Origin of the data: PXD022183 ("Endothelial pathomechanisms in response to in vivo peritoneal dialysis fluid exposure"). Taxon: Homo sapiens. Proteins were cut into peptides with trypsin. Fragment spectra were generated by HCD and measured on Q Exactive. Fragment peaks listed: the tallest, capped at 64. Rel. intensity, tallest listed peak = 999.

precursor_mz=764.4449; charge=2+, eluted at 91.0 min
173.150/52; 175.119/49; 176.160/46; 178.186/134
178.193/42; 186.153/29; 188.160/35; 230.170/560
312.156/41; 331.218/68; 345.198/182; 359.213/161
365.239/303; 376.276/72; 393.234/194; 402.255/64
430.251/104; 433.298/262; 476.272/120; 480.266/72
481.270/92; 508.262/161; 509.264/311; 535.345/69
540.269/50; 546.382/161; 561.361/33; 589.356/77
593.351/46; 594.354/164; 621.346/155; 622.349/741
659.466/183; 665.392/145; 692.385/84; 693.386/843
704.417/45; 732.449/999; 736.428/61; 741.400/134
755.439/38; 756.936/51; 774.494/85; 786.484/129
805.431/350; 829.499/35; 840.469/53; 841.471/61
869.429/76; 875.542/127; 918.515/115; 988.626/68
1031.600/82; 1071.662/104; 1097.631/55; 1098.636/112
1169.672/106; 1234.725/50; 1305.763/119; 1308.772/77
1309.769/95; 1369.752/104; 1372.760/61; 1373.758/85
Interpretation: [+229.1629]-YM[+15.9949]ITDIIGK[+229.1629]
Posterior probability: 99%
Close rivals: none found
Elemental formula: C64[13C]8H120N12[15N]2O19S
Calculated mass: 1526.8784 Da
Mass error: -2.1 ppm
Bond coverage: 8 of 8
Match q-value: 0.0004
Organism: Homo sapiens
Fragment matches:
230.170 → cleaved tag
365.239 → a1
376.276 → y1
393.234 → b1
433.298 → y2
476.272 → b2-CH4SO
540.269 → b2
546.382 → y3
589.356 → b3-CH4SO
659.466 → y4
732.449 → precursor-CH4SO(2+)
755.439 → precursor-H2O(2+)
774.494 → y5
805.431 → b5-CH4SO
869.429 → b5
875.542 → y6
918.515 → b6-CH4SO
988.626 → y7
1031.600 → b7-CH4SO
1071.662 → y8-CH4SO